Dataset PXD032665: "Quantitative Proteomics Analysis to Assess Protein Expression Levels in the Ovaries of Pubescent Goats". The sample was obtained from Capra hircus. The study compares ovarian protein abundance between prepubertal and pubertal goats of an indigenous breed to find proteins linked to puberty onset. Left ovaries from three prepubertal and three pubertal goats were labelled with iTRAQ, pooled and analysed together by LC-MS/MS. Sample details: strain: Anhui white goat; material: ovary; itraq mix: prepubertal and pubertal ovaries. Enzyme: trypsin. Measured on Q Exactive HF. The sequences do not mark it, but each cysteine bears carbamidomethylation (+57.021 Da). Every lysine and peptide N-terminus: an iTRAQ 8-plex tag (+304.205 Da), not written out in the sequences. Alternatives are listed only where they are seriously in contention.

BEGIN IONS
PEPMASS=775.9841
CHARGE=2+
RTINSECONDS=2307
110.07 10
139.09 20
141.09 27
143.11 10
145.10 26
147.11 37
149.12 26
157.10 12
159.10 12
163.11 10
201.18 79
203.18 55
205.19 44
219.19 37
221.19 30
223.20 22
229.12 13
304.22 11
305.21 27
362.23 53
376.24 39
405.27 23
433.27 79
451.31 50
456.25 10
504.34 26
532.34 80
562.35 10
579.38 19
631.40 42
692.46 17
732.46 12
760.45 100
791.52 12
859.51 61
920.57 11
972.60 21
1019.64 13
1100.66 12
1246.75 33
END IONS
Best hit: GAVVEVIQK
Probability: 99%
Modified residues: only the fixed ones; Molecular formula: C56[13C]14H123N17[15N]2O19; Intensity explained: 53%; Bond coverage: 8 of 8; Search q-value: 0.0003; Order not shown by the fragments: none
Ion assignments:
y1: 451.31
y2: 579.38
y3: 692.46
y4: 791.52
y5: 920.57
y6: 1019.64
b1: 362.23
b2: 433.27
b3: 532.34
b4: 631.40
b5: 760.45
b6: 859.51
b7: 972.60
b8: 1100.66
y2-NH3: 562.35
a2: 405.27
a3: 504.34
a5: 732.46
internal VE: 229.12